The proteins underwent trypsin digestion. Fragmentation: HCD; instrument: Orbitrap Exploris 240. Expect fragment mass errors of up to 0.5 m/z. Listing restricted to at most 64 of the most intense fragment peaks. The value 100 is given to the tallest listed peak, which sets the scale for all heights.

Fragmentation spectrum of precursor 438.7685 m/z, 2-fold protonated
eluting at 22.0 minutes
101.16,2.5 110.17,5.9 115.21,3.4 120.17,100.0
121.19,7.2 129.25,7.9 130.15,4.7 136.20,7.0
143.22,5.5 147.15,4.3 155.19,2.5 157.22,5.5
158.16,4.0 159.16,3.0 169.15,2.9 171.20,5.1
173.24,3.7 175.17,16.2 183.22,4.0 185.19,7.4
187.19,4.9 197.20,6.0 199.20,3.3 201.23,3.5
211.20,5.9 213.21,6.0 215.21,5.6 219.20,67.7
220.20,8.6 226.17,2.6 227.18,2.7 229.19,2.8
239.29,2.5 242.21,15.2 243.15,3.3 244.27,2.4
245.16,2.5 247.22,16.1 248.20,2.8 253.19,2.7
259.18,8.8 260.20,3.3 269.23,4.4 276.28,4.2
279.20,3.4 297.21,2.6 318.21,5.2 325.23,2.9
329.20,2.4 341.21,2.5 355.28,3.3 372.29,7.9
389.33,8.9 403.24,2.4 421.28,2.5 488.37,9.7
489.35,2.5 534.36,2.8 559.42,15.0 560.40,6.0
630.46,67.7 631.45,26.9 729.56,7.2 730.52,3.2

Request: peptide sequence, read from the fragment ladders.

Precursor m/z = 438.7685, charge = 2+, neutral mass = 875.522 Da.

The y ladder begins at 19.018 (water plus a proton) and is read from the C-terminus:
y1 175.17: +156.15 = R
y2 276.28: +101.11 = T
y 559.42: +283.14 = a gap that may be P + W (this step gives no order)
y 630.46: +71.04 = A
y 729.56: +99.10 = V
Delta (MH+ - last y): 146.97 = F

b ladder, starting at 1.007 for a proton, read from the N-terminus:
b2 247.22: +246.21 = a gap that may be D + M, or F + V, or M(+15.99) + V (this step gives no order)
b3 318.21: +70.99 = A

Partial sequence: FVA(283.14 Da)TR.

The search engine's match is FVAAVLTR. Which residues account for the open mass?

283.14 = AVL (calculated 283.190)
Peptide mass: 875.523 Da (calculated).

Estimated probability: 99%
Fragment matches:
y1	175.17
y2	276.28
y5	559.42
y6	630.46
y7	729.56
b2	247.22
b3	318.21
y1-H2O	157.22
y2-NH3	259.18
b2-H2O	229.19
a2	219.20
y3 or b4	389.33
y4 or b5	488.37
y5 isotope	560.40
y6 isotope	631.45
y7 isotope	730.52